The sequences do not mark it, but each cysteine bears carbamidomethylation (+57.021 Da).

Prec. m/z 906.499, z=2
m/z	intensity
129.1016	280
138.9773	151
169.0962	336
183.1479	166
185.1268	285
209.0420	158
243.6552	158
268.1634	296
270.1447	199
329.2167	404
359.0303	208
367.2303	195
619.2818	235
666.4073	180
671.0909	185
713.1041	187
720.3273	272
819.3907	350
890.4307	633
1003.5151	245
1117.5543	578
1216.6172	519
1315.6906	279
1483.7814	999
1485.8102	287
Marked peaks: 619.2818 (y(7)), 720.3273 (y(8)), 819.3907 (y(9)), 890.4307 (y(10)), 1003.5151 (y(11)), 1117.5543 (y(12)), 1216.6172 (y(13)), 1315.6906 (y(14)), 1483.7814 (y(16)), 329.2167 (b(3)), 169.0962 (int(PA)), 185.1268 (int(IA)), 268.1634 (int(PAV)), 270.1447 (int(TPA)), 367.2303 (int(PAVV))
Possible peptides:
* KVTPAVVNIAVTGGGEGSR, probability 99%
Elemental formula: C77H134N24O26
Calculated mass: 1810.9901 Da
Cleavages seen: 9 of 18
Protein: Putative periplasmic serine endoprotease DegP-like (htrA, A0A0K2GGK4)
Observed mass: 1810.983 Da
Residues whose order the peaks leave open: K1-T3, P4-A5, G13-R19

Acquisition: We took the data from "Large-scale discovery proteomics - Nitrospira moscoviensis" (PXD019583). The material is from Nitrospira moscoviensis. Sample details: run type: fraction series; strain: M-1; genome: NZ_CP011801.1; material: cells; medium: NOB mineral salts medium with nitrite; setting: membrane bioreactor, steady state; extract: soluble protein fraction, high pH reversed-phase fractionated; fraction: high pH fraction 5. Cleaved with trypsin. Mass spectrometer: Q Exactive.